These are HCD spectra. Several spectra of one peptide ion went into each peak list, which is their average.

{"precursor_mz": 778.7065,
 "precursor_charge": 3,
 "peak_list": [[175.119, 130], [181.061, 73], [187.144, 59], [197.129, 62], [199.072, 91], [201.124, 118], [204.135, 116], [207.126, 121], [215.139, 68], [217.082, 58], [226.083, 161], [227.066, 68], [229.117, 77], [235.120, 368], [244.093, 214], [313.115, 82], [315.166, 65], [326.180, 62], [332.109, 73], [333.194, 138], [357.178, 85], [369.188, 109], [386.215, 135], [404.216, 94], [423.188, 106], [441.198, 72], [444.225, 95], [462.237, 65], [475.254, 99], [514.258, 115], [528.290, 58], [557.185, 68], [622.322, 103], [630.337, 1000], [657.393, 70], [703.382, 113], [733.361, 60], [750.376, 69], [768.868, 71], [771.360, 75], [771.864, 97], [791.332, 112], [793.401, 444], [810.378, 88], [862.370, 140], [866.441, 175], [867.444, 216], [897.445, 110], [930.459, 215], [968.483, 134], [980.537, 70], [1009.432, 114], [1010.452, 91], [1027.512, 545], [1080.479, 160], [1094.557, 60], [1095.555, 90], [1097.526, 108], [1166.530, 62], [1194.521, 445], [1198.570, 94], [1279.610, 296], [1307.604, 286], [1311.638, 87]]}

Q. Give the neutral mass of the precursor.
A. It is 2333.098 Da, since (m/z − 1.00728) × 3 gives that value.

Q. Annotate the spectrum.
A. 175.12 y1 +R, 386.22 y4 +PGG, 630.34 y6 +PF, 793.40 y7 +Y, 930.46 y8 +H, 1027.51 y9 +P, 514.26 y9²⁺, 244.09 b3 +GDA, 791.33 b7, 862.37 b8 +A, 1009.43 b9 +F, 1080.48 b10 +A, 1194.52 b11 +N, 1307.60 b12 +L, 771.36 b14²⁺ +PH, 369.19 y4-NH3, 226.08 b3-H2O, 1166.53 a11, 1279.61 a12, 207.13 int. PH-CO, 235.12 int. PH, 771.86 b14²⁺ M+1, 1010.45 b9 M+1

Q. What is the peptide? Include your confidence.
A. GDAERFDAFANLPHYPFPGGR, probability 0.99

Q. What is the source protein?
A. Gamma-glutamylputrescine oxidoreductase (puuB, P37906), residues 384 to 404.

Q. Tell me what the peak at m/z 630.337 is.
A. For m/z 630.337, the assignment is y6: the last 6 residues (PFPGGR), charge 1+.

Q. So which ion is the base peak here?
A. What appears at m/z 630.337 is y6, namely the last 6 residues (PFPGGR), charge 1+.